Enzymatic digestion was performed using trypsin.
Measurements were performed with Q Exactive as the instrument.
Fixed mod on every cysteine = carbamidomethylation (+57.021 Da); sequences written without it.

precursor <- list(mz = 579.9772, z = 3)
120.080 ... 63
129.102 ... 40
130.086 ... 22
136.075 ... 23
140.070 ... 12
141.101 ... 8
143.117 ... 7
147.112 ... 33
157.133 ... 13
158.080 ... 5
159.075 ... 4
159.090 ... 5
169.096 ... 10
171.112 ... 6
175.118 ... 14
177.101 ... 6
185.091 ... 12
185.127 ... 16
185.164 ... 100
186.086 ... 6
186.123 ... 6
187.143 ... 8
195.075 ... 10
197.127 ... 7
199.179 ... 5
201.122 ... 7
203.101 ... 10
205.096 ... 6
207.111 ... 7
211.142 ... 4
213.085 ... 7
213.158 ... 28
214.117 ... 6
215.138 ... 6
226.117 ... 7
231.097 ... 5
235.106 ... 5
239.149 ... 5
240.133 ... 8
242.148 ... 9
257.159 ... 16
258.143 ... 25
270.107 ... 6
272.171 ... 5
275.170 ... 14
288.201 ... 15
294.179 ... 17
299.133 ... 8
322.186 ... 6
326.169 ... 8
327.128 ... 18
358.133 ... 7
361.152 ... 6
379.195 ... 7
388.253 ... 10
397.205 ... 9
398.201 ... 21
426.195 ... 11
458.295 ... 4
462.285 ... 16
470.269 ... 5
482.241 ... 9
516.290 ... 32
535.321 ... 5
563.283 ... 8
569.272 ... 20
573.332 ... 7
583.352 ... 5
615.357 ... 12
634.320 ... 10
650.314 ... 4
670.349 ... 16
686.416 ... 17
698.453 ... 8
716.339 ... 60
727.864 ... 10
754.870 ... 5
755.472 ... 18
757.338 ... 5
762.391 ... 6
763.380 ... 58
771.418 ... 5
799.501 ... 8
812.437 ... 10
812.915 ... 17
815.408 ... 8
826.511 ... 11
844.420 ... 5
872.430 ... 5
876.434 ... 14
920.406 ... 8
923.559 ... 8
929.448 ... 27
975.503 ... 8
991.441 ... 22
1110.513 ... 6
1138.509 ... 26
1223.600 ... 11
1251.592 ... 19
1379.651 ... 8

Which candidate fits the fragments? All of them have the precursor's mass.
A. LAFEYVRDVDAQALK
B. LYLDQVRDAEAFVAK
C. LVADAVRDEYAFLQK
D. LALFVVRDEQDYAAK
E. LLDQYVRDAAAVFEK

Option C. Series b and y, matched ions: 3 for A, 3 for B, 9 for C, 3 for D and 3 for E.

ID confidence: firm
Interpreted peaks: 185.164 (a2); 120.080 (F immonium); 763.380 (y13++); 129.102 (y1-H2O); 147.112 (y1); 213.158 (b2); 258.143 (y2-NH3); 136.075 (Y immonium); 130.086 (y1-NH3); 812.915 (y14++); 670.349 (y11++); 257.159 (y2-H2O); 275.170 (y2); 727.864 (y12++); 388.253 (y3); 754.870 (y13-NH3++); 535.321 (y4)